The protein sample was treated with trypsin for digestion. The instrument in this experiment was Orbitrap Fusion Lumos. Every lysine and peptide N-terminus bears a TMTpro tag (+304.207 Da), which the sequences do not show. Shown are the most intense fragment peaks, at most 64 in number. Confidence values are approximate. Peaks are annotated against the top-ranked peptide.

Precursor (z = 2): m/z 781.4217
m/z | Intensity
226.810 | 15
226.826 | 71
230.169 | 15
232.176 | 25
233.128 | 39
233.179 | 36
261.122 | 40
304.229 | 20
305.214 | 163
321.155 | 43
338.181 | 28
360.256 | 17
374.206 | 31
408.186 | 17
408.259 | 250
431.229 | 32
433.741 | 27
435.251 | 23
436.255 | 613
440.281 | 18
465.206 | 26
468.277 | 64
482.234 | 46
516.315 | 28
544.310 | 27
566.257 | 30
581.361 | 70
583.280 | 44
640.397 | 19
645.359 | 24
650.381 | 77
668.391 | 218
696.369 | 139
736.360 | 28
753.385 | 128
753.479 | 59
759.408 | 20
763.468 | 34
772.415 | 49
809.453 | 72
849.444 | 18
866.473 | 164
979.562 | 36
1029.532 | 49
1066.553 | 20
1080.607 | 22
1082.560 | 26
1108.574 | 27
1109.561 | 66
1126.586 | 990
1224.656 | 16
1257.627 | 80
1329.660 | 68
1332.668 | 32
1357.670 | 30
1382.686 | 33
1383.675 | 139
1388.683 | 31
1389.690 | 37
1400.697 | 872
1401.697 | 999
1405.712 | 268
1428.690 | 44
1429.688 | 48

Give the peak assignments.
| m/z | ion |
|---|---|
| 338.181 | y2 |
| 482.234 | y4 |
| 583.280 | y5 |
| 753.385 | y7 |
| 433.741 | y8++ |
| 1029.532 | y9 |
| 1126.586 | y10 |
| 436.255 | b1 |
| 696.369 | b3 |
| 809.453 | b4 |
| 866.473 | b5 |
| 979.562 | b6 |
| 1080.607 | b7 |
| 1224.656 | b9 |
| 321.155 | y2-NH3 |
| 408.186 | y3-NH3 |
| 465.206 | y4-NH3 |
| 566.257 | y5-NH3 |
| 736.360 | y7-NH3 |
| 849.444 | y8-NH3 |
| 1108.574 | y10-H2O |
| 1109.561 | y10-NH3 |
| 408.259 | a1 |
| 772.415 | parent-H2O++ |
| 233.128 | int PY-CO |
| 261.122 | int PY |
| 374.206 | int PYI |
| 431.229 | int PYIG |
| 544.310 | int PYIGL |
| 645.359 | int PYIGLT |
| 305.214 | cleaved tag |

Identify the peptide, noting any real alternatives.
{"MPYIGLTGSYR": "99%"}

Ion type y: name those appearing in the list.
y2, y4, y5, y7, y8, y9 and y10.